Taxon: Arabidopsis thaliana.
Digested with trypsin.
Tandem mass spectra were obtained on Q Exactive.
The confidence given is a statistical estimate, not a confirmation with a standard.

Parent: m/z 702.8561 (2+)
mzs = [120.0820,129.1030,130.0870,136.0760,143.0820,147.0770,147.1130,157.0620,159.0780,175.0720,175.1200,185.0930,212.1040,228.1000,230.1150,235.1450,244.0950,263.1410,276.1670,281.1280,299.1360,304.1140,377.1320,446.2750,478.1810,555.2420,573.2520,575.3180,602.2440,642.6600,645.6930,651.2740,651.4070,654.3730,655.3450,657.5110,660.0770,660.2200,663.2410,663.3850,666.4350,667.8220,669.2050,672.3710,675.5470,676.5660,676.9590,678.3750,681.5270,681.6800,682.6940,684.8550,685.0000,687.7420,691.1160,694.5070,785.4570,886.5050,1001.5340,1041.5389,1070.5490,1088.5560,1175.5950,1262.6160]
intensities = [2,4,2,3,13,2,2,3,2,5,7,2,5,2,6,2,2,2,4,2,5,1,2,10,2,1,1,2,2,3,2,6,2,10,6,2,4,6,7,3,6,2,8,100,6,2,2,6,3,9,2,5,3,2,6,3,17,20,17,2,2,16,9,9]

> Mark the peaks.
143.0820 b(2)+; 147.0770 int. SS-CO; 157.0620 int. SS-H2O; 159.0780 int. AS; 175.0720 int. SS; 175.1200 y(1)+; 212.1040 b(3)-H2O+; 230.1150 b(3)+; 276.1670 y(2)+; 299.1360 b(4)-H2O+; 304.1140 int. SDT; 377.1320 int. SSSD; 446.2750 y(4)+; 575.3180 y(5)+; 602.2440 b(7)-H2O+; 655.3450 y(6)-NH3+; 672.3710 y(6)+; 785.4570 y(7)+; 886.5050 y(8)+; 1001.5340 y(9)+; 1070.5490 y(10)-H2O+; 1088.5560 y(10)+; 1175.5950 y(11)+

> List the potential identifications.
AASSSDTLPEGLTR, probability 99%

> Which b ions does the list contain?
b2 and b3.

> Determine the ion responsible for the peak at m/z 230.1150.
The ion b(3)+ accounts for m/z 230.1150: the first 3 residues (AAS), charge 1+.

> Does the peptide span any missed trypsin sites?
The peptide contains none.

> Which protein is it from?
Ubiquitin-like modifier-activating enzyme 5 (At1g05350, O23034), residues 378 to 391; number of other genes with the same peptide: 3.